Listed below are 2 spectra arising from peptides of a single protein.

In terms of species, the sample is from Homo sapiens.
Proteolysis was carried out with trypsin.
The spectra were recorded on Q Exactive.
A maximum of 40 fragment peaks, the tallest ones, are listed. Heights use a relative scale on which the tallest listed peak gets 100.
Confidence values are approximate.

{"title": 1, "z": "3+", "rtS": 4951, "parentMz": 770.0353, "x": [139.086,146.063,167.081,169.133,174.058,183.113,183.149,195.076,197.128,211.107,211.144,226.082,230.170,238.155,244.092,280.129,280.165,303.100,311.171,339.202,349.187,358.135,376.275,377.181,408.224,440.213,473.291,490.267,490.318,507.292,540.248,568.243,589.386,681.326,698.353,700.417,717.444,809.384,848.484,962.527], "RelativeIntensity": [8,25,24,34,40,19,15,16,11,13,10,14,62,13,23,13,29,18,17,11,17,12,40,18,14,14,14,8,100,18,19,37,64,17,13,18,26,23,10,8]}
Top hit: (+42.01)-MEVS(+79.97)PLQPVNENMQVNK(+229.16) [confident, 99%]
Fragment annotation: 146.06 a1; 169.13 internal PV-CO; 174.06 b1; 183.15 internal PL-CO; 197.13 internal PV; 211.14 internal PL; 226.08 internal NE-H2O; 230.17 whole tag; 244.09 internal NE; 303.10 b2; 311.17 internal PVN; 339.20 internal PLQ; 358.14 internal NEN; 376.28 y1; 440.21 internal PVNE; 473.29 y2-NH3; 490.32 y2; 568.24 b5-H3PO4; 589.39 y3; 681.33 b6-H3PO4; 700.42 y4-NH3; 717.44 y4; 809.38 b7-H3PO4; 848.48 y5; 962.53 y6

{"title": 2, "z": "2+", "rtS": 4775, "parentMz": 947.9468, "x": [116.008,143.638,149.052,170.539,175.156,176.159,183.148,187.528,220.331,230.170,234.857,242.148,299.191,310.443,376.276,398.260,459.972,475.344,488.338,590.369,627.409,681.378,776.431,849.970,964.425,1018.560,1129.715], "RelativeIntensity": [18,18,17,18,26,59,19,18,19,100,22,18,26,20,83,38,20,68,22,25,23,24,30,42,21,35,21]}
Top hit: (+229.16)-S(+79.97)VVS(+79.97)DLEADDVK(+229.16) [confident, 99%]
Fragment annotation: 230.17 whole tag; 376.28 y1; 398.26 b2-H3PO4; 475.34 y2; 590.37 y3; 776.43 y5; 1018.56 y7

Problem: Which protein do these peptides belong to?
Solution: DNA topoisomerase 2-alpha (TOP2A, P11388).